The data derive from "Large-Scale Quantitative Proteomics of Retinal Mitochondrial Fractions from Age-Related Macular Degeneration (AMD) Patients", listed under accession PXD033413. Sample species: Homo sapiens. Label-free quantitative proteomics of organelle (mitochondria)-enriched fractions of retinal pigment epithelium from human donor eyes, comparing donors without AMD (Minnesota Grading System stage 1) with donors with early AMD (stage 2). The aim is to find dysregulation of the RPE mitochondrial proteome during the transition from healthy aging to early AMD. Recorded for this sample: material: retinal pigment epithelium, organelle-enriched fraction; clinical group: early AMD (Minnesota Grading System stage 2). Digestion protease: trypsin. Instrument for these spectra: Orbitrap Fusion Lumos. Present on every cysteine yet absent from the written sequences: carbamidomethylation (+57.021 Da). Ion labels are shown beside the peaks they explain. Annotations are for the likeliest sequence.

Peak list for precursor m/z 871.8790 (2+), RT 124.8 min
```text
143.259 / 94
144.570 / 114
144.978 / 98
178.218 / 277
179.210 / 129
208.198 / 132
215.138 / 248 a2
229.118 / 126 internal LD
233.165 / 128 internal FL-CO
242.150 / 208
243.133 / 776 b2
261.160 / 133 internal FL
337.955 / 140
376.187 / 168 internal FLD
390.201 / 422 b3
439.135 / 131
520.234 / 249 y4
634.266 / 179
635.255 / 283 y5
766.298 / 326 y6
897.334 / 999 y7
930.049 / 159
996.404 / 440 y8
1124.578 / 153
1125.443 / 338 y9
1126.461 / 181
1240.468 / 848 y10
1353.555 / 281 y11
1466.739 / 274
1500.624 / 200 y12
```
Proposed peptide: IEFLDEVMMDACNR, 99%
Chemical formula: C72H115N19O25S3
Explained intensity: 72%
Taxon: Homo sapiens
Stretches of unproven order: I1-E2, A11-R14